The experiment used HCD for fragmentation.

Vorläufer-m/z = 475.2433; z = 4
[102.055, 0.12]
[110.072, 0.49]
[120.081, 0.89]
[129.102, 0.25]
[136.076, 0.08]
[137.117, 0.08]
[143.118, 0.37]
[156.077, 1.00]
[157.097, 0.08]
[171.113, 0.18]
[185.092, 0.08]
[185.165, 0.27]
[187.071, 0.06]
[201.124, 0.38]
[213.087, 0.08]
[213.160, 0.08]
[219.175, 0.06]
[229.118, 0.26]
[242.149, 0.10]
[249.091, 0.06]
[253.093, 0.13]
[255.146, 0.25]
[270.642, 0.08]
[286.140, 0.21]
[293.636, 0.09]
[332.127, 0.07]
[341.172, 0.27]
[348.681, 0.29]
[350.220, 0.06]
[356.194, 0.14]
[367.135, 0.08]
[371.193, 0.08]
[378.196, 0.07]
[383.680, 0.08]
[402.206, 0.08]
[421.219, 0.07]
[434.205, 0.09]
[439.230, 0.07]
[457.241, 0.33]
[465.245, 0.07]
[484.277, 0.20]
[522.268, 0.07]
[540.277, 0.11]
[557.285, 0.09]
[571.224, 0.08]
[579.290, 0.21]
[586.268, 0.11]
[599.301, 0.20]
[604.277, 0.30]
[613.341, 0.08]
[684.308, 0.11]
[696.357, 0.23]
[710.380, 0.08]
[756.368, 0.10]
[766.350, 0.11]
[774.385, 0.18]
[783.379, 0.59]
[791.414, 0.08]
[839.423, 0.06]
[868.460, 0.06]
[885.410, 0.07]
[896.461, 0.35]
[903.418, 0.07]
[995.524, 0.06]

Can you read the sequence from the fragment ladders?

The 4+ precursor at m/z 475.2433 corresponds to a neutral mass of 1896.944 Da.

From the C-terminus, the y series, with water plus one proton (19.018) as its origin:
y1 156.077: +137.059 = H
y2 255.146: +99.069 = V
y3 356.194: +101.048 = T
y4 457.241: +101.047 = T
y5 604.277: +147.036 = M(+15.99)
y7 774.385: +170.108 = maybe A + V, or G + L/I; order not shown
y8 903.418: +129.033 = E
What is left from the last y ion to MH+: 994.53 = a stretch that the mass alone does not identify

In the b series, reading runs from the N-terminus and begins at a proton (1.007):
b2 213.160: +212.153 = maybe L/I + V; order not shown
b3 350.220: +137.060 = H
b4 465.245: +115.025 = D
b5 579.290: +114.045 = N
b7 783.379: +204.089 = maybe F + G; order not shown
b8 896.461: +113.082 = L/I
b9 995.524: +99.063 = V

Together the steps give [212.153 Da]HDN[204.089 Da]LVE[170.108 Da]M(ox)TTVH, with each open stretch written as its mass. Each L may be isoleucine.

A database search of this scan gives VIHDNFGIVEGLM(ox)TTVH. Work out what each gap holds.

212.153 Da is VI, whose residues add up to 212.152.
204.089 Da is FG, whose residues add up to 204.090.
170.108 Da is GL, whose residues add up to 170.106.
The whole peptide comes to 1896.940 Da, against 1896.944 measured.

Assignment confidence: confident
Assignments:
102.055,immonium E
110.072,immonium H
120.081,immonium F
143.118,int GI-CO
156.077,y1
171.113,int GI
185.165,a2
187.071,int EG
201.124,int TV
213.160,b2
229.118,int VE
249.091,int M(ox)T
253.093,int HD
255.146,y2
286.140,int VEG
293.636,y5-H2O++
350.220,b3
356.194,y3
367.135,int HDN
383.680,b7-NH3++
439.230,y4-H2O
457.241,y4
465.245,b4
540.277,y5-CH4SO
579.290,b5
586.268,y5-H2O
604.277,y5
710.380,y7-CH4SO
756.368,y7-H2O
766.350,b7-NH3
774.385,y7
783.379,b7
839.423,y8-CH4SO
885.410,y8-H2O
896.461,b8
903.418,y8
995.524,b9